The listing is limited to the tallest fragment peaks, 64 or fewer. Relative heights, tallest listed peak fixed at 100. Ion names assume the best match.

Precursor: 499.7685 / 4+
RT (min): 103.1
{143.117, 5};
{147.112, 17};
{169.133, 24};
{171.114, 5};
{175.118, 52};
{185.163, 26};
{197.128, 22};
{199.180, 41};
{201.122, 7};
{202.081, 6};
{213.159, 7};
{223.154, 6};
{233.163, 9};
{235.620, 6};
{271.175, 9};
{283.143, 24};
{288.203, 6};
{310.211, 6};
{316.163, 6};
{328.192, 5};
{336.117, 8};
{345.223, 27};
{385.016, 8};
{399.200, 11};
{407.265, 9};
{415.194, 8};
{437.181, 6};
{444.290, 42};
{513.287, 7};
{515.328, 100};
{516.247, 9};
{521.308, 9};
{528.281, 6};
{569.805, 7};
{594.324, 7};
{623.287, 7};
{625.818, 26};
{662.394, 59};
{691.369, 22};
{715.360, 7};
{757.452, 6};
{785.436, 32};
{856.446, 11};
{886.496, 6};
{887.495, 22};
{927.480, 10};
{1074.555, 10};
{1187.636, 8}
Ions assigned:
| m/z | ion |
|---|---|
| 147.112 | y(1) |
| 283.143 | b(3)-H2O |
| 399.200 | y(3) |
| 415.194 | b(4) |
| 516.247 | b(5) |
| 594.324 | y(10)++ |
| 856.446 | y(7) |
| 927.480 | y(8) |
| 1074.555 | y(9) |
| 1187.636 | y(10) |
Leading candidate: VSNNTPPVLFATLKDHDK [90%]
Modifications: none
Formula: C89H142N24O28
Error: +1.2 ppm
Bond coverage: 8 of 17
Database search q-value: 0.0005
Source protein: Actin-related protein 2/3 complex subunit 1 (ARC40, P38328)
Position in protein: 47-64
Precursor neutral mass: 1995.045 Da
Order not shown by the fragments: V1-N4, P6-V8, T12-D15, H16-D17

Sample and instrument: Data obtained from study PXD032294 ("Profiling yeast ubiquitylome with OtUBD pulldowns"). The sample under study is from Saccharomyces cerevisiae. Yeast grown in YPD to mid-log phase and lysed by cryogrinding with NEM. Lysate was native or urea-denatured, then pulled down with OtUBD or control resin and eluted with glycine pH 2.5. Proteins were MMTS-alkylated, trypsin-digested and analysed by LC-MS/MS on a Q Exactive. Recorded for this sample: material: whole cell lysate, affinity pulldown eluate; medium: YPD; time: mid-exponential phase. The protein sample was treated with trypsin for digestion. The instrument was Q Exactive.